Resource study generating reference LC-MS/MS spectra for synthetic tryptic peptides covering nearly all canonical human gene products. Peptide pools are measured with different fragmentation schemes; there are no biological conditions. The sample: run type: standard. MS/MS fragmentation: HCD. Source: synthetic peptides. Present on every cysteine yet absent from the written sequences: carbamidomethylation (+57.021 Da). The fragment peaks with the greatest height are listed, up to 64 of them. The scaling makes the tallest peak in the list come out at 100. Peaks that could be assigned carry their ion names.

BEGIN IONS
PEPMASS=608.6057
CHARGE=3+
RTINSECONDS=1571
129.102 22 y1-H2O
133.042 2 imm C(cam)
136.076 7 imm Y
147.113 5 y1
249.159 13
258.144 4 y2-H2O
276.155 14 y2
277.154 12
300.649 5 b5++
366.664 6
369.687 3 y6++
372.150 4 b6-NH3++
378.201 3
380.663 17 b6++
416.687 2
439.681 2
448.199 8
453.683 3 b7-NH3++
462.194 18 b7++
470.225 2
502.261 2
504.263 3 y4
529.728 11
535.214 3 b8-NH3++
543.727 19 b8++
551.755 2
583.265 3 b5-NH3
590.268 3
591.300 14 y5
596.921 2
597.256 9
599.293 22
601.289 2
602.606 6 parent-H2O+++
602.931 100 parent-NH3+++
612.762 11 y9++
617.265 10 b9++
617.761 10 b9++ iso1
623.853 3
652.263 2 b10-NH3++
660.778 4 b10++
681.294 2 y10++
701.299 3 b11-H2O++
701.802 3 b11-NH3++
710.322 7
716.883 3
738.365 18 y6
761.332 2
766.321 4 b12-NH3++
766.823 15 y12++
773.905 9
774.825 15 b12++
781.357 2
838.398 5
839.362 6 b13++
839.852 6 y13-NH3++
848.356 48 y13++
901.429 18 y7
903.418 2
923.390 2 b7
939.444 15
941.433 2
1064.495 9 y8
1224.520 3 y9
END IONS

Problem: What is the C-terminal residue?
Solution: Residue: lysine (K).

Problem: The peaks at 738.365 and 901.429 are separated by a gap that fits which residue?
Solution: Peak-to-peak difference 163.064; matches tyrosine (Y), residue mass 163.063.

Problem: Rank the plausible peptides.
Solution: KYGNHCYYFSVEEK
Probability: 0.99

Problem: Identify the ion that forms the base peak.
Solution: Ion: parent-NH3+++. m/z: 602.931. Corresponds to the whole peptide after loss of ammonia.

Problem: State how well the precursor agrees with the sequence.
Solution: The expected m/z is 608.6068, making the error -1.8 ppm.

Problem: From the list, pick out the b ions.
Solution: b5, b6, b7, b8, b9, b10, b12 and b13.